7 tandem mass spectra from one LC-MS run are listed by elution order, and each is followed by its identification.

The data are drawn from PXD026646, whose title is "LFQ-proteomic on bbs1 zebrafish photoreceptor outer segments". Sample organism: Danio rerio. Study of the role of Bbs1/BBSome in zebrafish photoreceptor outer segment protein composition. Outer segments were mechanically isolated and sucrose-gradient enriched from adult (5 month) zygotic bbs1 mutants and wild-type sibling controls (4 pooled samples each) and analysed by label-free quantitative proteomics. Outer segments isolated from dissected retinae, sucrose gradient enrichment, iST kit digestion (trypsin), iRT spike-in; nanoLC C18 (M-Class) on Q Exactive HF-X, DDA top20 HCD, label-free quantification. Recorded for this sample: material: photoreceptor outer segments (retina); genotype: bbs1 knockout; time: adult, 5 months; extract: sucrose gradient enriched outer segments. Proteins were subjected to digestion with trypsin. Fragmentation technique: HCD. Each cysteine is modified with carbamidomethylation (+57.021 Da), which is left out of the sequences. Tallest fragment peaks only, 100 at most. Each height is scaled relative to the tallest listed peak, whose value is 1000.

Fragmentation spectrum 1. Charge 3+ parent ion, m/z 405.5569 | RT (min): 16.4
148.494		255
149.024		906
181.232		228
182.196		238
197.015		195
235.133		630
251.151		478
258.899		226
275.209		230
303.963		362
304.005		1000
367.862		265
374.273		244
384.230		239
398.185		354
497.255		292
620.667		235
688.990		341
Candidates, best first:
#1 LHM[Oxidation]VTNEVKK, 99%
PTMs: oxidation on M3; Elemental formula: C52H91N15O16S; Precursor mass error: -0.0 ppm; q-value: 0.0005; Organism: Danio rerio
Peak labels:
ion	m/z
b2	251.151
y2	275.209
y9+++	367.862
y3	374.273
b3	398.185
b4	497.255

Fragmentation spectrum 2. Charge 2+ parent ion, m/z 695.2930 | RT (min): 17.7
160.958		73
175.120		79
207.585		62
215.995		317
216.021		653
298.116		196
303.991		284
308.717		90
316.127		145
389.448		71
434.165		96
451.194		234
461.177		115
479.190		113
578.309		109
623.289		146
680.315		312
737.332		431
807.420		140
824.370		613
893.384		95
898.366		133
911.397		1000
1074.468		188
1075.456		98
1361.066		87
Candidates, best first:
#1 SGGGGYSSGGGGGYNR, 90%
PTMs: none; Elemental formula: C55H80N20O23; Precursor mass error: +0.7 ppm; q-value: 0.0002; Organism: Danio rerio
Peak labels:
ion	m/z
y1	175.120
b5-H2O	298.116
b5	316.127
a6	451.194
b6-H2O	461.177
b6	479.190
y6	623.289
y7	680.315
y8	737.332
y9	824.370
y10-H2O	893.384
y10	911.397
y11	1074.468

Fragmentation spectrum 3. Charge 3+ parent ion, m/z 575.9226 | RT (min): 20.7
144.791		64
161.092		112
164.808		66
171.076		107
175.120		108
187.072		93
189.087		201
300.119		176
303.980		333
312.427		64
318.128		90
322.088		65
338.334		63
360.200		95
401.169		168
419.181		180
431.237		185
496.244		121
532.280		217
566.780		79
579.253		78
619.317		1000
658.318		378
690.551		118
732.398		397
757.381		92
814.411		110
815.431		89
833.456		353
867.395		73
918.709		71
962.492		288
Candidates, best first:
#1 LRGTDDVGADM[Oxidation]QEM[Oxidation]R, 90%
PTMs: oxidation on M11 and oxidation on M14; Elemental formula: C66H112N22O28S2; Precursor mass error: +0.1 ppm; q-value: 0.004; Organism: Danio rerio
Peak labels:
ion	m/z
y1	175.120
y4	579.253
b6	658.318
b7	757.381
b8	814.411

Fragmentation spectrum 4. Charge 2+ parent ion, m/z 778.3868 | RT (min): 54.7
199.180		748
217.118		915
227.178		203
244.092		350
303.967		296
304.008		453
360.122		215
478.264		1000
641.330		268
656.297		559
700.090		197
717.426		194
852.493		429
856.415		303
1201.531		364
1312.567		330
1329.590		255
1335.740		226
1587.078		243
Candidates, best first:
#1 LIQTDESQYPFSK, 90%
PTMs: none; Elemental formula: C70H106N16O24; Precursor mass error: +1.6 ppm; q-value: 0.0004; Organism: Danio rerio
Peak labels:
ion	m/z
a2	199.180
y2-NH3	217.118
b2	227.178
y4	478.264
y5	641.330
y11-H2O++	656.297
y7	856.415
y10	1201.531
y11-NH3	1312.567
y11	1329.590

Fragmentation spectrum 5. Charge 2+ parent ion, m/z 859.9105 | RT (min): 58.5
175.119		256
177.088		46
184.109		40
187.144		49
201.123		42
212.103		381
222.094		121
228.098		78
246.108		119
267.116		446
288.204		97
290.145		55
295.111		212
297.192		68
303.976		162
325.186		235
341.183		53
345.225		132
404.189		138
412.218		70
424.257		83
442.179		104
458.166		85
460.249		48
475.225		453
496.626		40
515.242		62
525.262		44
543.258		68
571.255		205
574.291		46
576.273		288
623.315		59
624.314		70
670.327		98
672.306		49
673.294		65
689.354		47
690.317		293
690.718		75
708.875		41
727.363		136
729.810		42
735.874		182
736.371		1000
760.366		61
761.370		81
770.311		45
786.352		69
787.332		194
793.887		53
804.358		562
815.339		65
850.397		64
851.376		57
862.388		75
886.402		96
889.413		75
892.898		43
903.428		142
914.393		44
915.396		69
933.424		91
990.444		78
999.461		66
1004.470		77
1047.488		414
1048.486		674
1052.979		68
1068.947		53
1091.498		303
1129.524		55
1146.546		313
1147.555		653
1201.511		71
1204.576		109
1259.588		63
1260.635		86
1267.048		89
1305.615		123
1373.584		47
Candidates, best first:
#1 DLGQTISAANDTEDLR, 90%
PTMs: none; Elemental formula: C69H115N21O30; Precursor mass error: -3.2 ppm; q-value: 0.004; Organism: Danio rerio
Peak labels:
ion	m/z
y1	175.119
a2	201.123
y2	288.204
b5	515.242
y15-NH3++	793.887
y7	862.388
y8	933.424
y9	1004.470
y10	1091.498
y11	1204.576
y12	1305.615

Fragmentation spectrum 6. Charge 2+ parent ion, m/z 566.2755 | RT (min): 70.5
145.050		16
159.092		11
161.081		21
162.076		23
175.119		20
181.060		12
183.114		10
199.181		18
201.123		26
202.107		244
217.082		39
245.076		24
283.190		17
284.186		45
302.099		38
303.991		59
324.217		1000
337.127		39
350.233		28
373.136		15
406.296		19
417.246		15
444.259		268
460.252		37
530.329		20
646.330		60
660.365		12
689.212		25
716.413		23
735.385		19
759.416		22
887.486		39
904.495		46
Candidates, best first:
#1 DEGALWGLDR, 90%
PTMs: none; Elemental formula: C49H74N14O17; Precursor mass error: +0.7 ppm; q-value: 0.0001; Organism: Danio rerio
Peak labels:
ion	m/z
W immonium	159.092
y1	175.119
a2	217.082
b2	245.076
b3	302.099
b4	373.136
y4	460.252
y5	646.330
y6	759.416
Further peaks fit a co-eluting peptide: EVSTWILER/2 at m/z 566.80, with y3 417.246, y4 530.329, y5 716.413, y7 904.495

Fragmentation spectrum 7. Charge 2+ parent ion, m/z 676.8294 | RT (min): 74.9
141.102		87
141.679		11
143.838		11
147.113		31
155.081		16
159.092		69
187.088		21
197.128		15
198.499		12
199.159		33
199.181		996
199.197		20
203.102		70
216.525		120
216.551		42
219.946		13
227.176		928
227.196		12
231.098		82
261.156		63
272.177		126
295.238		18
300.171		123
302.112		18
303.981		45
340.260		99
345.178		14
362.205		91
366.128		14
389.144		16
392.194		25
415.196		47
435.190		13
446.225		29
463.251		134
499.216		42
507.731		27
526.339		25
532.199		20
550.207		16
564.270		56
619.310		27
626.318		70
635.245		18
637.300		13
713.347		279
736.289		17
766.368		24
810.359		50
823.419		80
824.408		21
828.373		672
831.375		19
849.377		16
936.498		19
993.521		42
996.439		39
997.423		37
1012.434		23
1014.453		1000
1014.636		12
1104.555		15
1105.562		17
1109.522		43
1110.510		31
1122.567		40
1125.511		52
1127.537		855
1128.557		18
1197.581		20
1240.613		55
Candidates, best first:
#1 TEEGLGFNIMGGK, 90%
PTMs: none; Elemental formula: C58H93N15O20S; Precursor mass error: +0.0 ppm; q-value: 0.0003; Organism: Danio rerio
Peak labels:
ion	m/z
y1	147.113
a2	203.102
b2	231.098
y3	261.156
y4	392.194
y12++	626.318
y8	823.419
y9	936.498
y10	993.521
y11-H2O	1104.555
y11-H2O iso1	1105.562
y11	1122.567
Further peaks fit a co-eluting peptide: LIIWDSYTTNK/2 at m/z 677.36, with b2 227.176, b3 340.260, y3 362.205, y4 463.251, b4 526.339, y6 713.347, y7 828.373, y8 1014.453, y9 1127.537